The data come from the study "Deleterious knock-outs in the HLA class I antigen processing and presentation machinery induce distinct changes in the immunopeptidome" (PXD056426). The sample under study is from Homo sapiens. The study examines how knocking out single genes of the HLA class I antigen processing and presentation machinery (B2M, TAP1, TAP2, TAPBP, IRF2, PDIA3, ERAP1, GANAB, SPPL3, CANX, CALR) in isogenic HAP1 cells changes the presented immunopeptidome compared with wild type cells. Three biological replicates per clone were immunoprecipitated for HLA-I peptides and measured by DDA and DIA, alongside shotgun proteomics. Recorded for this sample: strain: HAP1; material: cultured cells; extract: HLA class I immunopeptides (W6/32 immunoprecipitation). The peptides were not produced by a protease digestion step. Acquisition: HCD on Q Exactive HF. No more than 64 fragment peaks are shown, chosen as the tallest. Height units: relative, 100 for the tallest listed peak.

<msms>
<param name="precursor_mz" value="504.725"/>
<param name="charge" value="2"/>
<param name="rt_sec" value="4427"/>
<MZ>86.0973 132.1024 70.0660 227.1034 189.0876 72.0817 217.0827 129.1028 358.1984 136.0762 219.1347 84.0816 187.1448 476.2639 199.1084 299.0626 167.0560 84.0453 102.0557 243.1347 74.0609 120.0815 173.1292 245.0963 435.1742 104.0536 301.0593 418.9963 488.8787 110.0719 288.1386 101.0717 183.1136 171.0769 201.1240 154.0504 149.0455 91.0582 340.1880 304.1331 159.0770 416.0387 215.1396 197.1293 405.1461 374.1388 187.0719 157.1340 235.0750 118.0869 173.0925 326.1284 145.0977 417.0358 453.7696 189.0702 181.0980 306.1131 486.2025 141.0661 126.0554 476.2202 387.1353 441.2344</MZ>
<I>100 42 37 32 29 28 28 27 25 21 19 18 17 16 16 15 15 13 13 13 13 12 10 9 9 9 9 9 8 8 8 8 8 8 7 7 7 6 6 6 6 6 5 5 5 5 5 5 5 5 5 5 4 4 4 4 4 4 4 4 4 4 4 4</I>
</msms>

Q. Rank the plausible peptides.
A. SEMGVM[+15.9949]PEI
Probability: 0.95
Close rivals: none

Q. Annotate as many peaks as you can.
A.
- y1, 132.1024
- y3, 358.1984
- b2, 217.0827
- b4, 405.1461
- y2-H2O, 243.1347
- y3-H2O, 340.1880
- y4-CH4SO, 441.2344
- b4-H2O, 387.1353
- b5-H2O, 486.2025
- a2, 189.0876
- internal MG, 189.0702
- internal PE-CO, 199.1084
- internal PE, 227.1034
- internal M[+15.9949]P, 245.0963
- internal MGV, 288.1386
- internal GVM[+15.9949], 304.1331
- internal M[+15.9949]PE, 374.1388
- internal MGVM[+15.9949], 435.1742
- imm(P), 70.0660
- imm(V), 72.0817
- imm(E-H2O), 84.0453
- imm(L/I), 86.0973
- imm(E), 102.0557
- imm(M), 104.0536

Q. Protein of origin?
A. ATP-dependent RNA helicase DDX1 (DDX1, Q92499), residues 5 to 13.

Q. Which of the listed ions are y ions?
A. y1 and y3.